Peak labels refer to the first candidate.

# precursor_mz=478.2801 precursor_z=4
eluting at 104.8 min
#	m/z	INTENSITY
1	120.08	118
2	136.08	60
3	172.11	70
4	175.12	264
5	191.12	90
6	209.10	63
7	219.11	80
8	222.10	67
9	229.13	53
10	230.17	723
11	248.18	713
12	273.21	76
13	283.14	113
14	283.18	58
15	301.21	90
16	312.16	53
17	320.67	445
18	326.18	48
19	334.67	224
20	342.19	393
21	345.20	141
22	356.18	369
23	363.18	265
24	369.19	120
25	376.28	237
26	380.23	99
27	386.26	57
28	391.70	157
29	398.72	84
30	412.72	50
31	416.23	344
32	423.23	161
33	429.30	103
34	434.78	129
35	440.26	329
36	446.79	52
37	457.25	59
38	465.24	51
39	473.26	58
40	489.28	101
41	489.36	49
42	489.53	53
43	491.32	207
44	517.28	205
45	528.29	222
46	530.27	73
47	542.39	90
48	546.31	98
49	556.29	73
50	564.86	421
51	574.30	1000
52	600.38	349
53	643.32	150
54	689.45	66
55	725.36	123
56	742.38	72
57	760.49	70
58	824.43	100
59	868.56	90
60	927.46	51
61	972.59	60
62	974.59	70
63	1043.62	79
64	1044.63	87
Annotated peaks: 120.08 immonium F, 172.11 y3^2, 175.12 y1, 191.12 int. AF-CO, 209.10 int. HA, 219.11 int. AF, 229.13 y2-NH3, 230.17 intact tag, 273.21 a1, 301.21 b1, 326.18 y3-NH3, 356.18 b5^2, 391.70 b6^2, 416.23 b2, 423.23 y4-NH3, 429.30 int. AK[TMT6plex], 434.78 y6^2, 440.26 y4, 465.24 b7^2, 489.28 a3, 491.32 y7^2, 517.28 b3, 542.39 int. LAK[TMT6plex], 546.31 a4, 556.29 b4-H2O, 564.86 y8^2, 574.30 b4, 600.38 y9^2, 689.45 int. FLAK[TMT6plex], 868.56 y6
Hits:
  [TMT6plex]-ADTGHAFLAK[TMT6plex]PPAR [very strong, 99%]
Modifications: a TMT 6/10/11-plex tag on the N-terminus and a TMT 6/10/11-plex tag on K10
Calculated mass: 1909.0940 Da
Explained intensity: 57%
Bond coverage: 11 of 13
Protein: Nuclear receptor corepressor 2 (NCOR2, Q9Y618)
Observed mass: 1909.091 Da
Order not shown by the fragments: A9-K10, P12-A13

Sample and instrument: Species of origin: Homo sapiens. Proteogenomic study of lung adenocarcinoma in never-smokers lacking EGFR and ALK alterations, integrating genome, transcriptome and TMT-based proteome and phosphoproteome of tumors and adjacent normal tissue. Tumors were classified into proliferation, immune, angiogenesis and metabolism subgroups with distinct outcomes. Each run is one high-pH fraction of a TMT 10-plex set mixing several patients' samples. Sample conditions: material: lung tissue; clinical group: never-smoker lung adenocarcinoma without EGFR or ALK alteration; extract: tryptic peptides, high-pH reversed-phase fraction, global proteome; fraction: 11. The peptides come from proteins digested with trypsin. Instrument: Q Exactive (fragmentation by HCD).